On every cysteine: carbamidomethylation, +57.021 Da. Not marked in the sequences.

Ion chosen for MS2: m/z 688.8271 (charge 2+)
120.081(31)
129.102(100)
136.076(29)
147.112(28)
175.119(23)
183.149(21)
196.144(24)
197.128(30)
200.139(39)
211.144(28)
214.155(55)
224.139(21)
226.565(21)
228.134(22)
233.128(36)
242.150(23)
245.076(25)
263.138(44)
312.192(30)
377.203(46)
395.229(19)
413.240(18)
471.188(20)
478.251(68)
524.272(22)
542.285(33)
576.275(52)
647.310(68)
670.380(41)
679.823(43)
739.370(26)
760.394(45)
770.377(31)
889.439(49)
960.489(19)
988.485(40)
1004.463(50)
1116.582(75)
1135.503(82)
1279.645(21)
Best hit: QLMDELAGTENR - 0.99
Elemental formula: C55H93N17O22S; Calculated monoisotopic mass: 1375.6402 Da; Backbone bonds with an ion: 7 of 11; Protein's organism: Fervidobacterium pennivorans; Observed mass: 1375.640 Da; Residues the ladder does not order: Q1-L2, G8-N11
Ion assignments:
175.119 → y1
214.155 → a2
224.139 → b2-H2O
242.150 → b2
471.188 → b4-NH3
576.275 → y5
647.310 → y6
679.823 → prec-H2O++
760.394 → y7
889.439 → y8
1004.463 → y9
1135.503 → y10

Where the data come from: The biological source of the sample is Fervidobacterium pennivorans DSM 9078. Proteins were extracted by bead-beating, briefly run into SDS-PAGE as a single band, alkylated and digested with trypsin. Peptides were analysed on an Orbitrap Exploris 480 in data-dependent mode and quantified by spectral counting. Sample conditions: strain: DSM 9078; genome: CP003260. Protein cleavage by trypsin. Mass spectrometer: Orbitrap Exploris 480.